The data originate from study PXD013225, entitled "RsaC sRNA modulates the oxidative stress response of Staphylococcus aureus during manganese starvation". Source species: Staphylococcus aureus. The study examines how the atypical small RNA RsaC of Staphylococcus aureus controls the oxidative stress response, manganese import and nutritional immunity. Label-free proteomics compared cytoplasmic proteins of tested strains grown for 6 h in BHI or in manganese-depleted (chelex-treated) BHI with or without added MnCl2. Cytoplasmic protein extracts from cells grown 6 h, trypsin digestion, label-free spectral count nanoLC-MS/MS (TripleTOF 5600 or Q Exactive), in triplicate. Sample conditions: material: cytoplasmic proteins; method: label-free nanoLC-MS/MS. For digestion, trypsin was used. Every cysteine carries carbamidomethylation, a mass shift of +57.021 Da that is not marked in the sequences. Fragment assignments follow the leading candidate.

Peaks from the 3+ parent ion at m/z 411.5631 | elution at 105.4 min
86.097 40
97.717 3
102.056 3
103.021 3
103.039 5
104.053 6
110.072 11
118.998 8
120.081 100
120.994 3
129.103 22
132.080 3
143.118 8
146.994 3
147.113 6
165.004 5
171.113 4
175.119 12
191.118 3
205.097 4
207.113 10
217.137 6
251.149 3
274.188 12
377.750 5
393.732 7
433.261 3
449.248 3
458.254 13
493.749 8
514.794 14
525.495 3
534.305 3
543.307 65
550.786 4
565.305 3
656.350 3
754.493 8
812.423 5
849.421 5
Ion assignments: 175.119 -> y1 +R; 274.188 -> y2 +V; 393.732 -> y6^2+; 458.254 -> y7^2+ +E; 514.794 -> y8^2+ +I; 543.307 -> y9^2+ +G; 205.097 -> b2 +FG; 449.248 -> y7-H2O^2+; 534.305 -> y9-H2O^2+; 143.118 -> GI-CO internal; 171.113 -> GI internal; 86.097 -> L/I immonium; 102.056 -> E immonium; 120.081 -> F immonium
Call: FGIELNREVR
Chance of being right: 98%
Formula: C54H89N17O16 | Calculated mass: 1231.6673 Da | Precursor error: +0.1 ppm | Explained intensity: 66% | Cleavages seen: 6 of 9 | Protein: UDP-N-acetylenolpyruvoylglucosamine reductase (murB, P61431) | Location: 289-298 | Species: Staphylococcus aureus